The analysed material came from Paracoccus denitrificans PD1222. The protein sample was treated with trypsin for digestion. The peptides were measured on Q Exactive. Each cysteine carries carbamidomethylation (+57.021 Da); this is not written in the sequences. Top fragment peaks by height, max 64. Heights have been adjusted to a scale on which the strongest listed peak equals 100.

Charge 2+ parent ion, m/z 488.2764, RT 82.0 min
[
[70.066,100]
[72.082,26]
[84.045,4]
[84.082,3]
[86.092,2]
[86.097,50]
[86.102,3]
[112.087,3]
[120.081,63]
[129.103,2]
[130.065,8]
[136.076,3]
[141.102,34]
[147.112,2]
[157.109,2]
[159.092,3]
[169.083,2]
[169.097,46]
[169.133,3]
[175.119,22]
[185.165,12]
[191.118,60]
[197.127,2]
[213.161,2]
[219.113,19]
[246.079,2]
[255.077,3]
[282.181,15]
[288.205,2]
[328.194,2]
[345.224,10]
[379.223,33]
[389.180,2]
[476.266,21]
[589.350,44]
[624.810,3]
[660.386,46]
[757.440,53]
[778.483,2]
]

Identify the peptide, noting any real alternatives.
AFPALMGIR
Assignment confidence: 0.99
Also possible: none in contention

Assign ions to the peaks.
[(175.12, "y1"), (288.21, "y2"), (345.22, "y3"), (476.27, "y4"), (589.35, "y5"), (660.39, "y6"), (757.44, "y7"), (379.22, "y7++"), (219.11, "b2"), (157.11, "y1-H2O"), (191.12, "a2"), (141.10, "internal PA-CO"), (169.10, "internal PA"), (282.18, "internal PAL"), (70.07, "imm(P)"), (86.10, "imm(L/I)"), (112.09, "imm(R-NH3)"), (120.08, "imm(F)")]

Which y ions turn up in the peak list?
y1, y2, y3, y4, y5, y6 and y7.

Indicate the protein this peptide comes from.
Efflux pump membrane transporter (Pden_1781, A1B2Y4), residues 647 to 655.